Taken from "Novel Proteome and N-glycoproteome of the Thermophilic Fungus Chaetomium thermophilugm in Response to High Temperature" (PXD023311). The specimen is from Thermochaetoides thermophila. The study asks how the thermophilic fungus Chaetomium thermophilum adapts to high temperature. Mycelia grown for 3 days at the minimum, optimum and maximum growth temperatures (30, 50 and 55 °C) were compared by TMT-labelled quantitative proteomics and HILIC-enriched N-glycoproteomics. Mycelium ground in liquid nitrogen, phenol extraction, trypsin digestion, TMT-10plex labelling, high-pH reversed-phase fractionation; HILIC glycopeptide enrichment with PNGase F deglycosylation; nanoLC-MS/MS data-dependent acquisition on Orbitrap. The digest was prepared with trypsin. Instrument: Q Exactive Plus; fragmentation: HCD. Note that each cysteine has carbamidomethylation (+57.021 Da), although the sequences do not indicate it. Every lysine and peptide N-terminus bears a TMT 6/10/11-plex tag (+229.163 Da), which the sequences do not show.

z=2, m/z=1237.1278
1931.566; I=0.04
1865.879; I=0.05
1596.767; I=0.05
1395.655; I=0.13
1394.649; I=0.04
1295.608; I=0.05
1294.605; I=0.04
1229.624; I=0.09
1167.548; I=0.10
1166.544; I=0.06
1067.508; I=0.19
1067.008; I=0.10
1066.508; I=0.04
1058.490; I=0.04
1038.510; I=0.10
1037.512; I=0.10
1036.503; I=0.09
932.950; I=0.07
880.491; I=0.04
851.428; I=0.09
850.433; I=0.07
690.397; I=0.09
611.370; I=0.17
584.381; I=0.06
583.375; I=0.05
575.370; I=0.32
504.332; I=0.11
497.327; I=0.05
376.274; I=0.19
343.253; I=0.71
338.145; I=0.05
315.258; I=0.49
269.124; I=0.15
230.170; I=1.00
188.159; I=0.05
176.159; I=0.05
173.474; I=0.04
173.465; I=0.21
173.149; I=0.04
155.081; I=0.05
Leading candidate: IPGNPGNSITQEWCDAQK
P(correct): 0.99
Modified residues: only the fixed ones; Chemical formula: C101[13C]8H171N27[15N]2O34S; Calculated monoisotopic mass: 2472.2473 Da; Mass error: -2.5 ppm; Share of listed intensity explained: 69%; Backbone bonds with an ion: 10 of 17; Source protein: Glucanase (CTHT_0031000, G0S477); Taxon: Chaetomium thermophilum; Order not fixed by the main ion series: P2-G3, P5-I9, T10-E12
Identified fragments: int(PG) at 155.081 | tag ion at 230.170 | int(PGN) at 269.124 | a1 at 315.258 | b1 at 343.253 | y1 at 376.274 | b3 at 497.327 | y2 at 504.332 | y3 at 575.370 | a4 at 583.375 | b4 at 611.370 | y4 at 690.397 | y5 at 850.433 | y6 at 1036.503 | y6 M+1 at 1037.512 | y6 M+2 at 1038.510 | y9 at 1394.649